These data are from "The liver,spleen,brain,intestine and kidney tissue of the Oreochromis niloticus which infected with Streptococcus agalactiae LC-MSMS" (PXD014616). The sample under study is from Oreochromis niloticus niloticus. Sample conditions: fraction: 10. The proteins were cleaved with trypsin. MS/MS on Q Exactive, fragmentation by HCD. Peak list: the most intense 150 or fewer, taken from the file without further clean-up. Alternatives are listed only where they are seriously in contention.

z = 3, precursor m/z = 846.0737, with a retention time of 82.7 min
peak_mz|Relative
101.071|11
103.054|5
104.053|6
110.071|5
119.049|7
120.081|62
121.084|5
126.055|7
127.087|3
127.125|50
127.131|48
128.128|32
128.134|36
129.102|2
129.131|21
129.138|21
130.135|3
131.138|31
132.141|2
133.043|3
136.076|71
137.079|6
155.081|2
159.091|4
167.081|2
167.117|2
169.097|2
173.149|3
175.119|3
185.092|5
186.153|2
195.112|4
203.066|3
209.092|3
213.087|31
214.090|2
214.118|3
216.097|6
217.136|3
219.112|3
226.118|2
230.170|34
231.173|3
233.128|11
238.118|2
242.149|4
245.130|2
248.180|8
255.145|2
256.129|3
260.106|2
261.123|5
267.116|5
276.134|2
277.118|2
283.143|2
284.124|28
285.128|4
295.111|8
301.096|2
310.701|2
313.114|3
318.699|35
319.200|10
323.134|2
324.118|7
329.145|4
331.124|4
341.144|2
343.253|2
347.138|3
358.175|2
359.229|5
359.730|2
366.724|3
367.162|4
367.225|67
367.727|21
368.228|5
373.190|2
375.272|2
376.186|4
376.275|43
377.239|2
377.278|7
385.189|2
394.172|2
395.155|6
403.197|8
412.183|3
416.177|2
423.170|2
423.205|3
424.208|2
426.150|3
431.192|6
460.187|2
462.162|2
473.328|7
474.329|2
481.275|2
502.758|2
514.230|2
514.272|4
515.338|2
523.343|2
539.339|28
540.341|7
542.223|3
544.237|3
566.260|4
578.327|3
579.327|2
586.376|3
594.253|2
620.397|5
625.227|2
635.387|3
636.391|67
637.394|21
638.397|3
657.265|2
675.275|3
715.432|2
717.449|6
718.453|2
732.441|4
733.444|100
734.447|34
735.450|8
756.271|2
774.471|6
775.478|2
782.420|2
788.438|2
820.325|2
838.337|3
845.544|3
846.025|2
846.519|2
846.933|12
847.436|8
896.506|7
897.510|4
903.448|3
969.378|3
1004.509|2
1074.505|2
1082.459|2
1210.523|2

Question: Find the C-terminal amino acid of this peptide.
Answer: Lysine, symbol K.

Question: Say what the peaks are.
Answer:
  376.275 y1 +K(tmt)
  539.339 y2 +Y
  636.391 y3 +P
  318.699 y3(2+)
  733.444 y4 +P
  367.225 y4(2+)
  896.506 y5 +Y
  214.118 b3 +GGV
  329.145 b4 +D
  416.177 b5 +S
  544.237 b6 +Q
  675.275 b7 +M
  838.337 b8 +Y
  969.378 b9 +M
  1082.459 b10 +I
  1210.523 b11 +Q
  715.432 y4-18
  657.265 b7-18
  820.325 b8-18
  167.117 PP-28 internal
  185.092 PD-28 internal
  195.112 PP internal
  203.066 DS internal
  213.087 PD internal
  216.097 SQ internal
  217.136 MI-28 internal
  219.112 AF internal
  226.118 QP internal
  233.128 YP-28 internal
  242.149 IQ internal
  245.130 MI internal
  260.106 QM internal
  261.123 YP internal
  267.116 MY-28 internal
  284.124 PDA internal
  295.111 MY internal
  313.114 DSQ-18 internal
  331.124 DSQ internal
  341.144 QPD internal
  347.138 SQM internal
  358.175 YPP internal
  373.190 MIQ internal
  412.183 QPDA internal
  423.170 QMY internal
  426.150 MYM internal
  431.192 PDAF internal
  462.162 DSQM internal
  594.253 PDAFY internal
  101.071 imm. Q
  104.053 imm. M
  120.081 imm. F
  136.076 imm. Y
  230.170 whole tag
  127.125 reporter ion
  127.131 reporter ion
  128.128 reporter ion
  128.134 reporter ion
  129.131 reporter ion
  129.138 reporter ion
  130.135 reporter ion
  131.138 reporter ion
  121.084 imm. F M+1
  132.141 reporter ion M+1
  137.079 imm. Y M+1
  214.090 PD internal M+1
  231.173 whole tag M+1
  285.128 PDA internal M+1
  319.200 y3(2+) M+1
  367.727 y4(2+) M+1
  368.228 y4(2+) M+2
  377.278 y1 M+1
  540.341 y2 M+1
  637.394 y3 M+1
  638.397 y3 M+2
  734.447 y4 M+1
  735.450 y4 M+2
  897.510 y5 M+1

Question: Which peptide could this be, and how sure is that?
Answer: GGVDSQMYMIQPDAFYPPYK(tmt) (confidence 99%)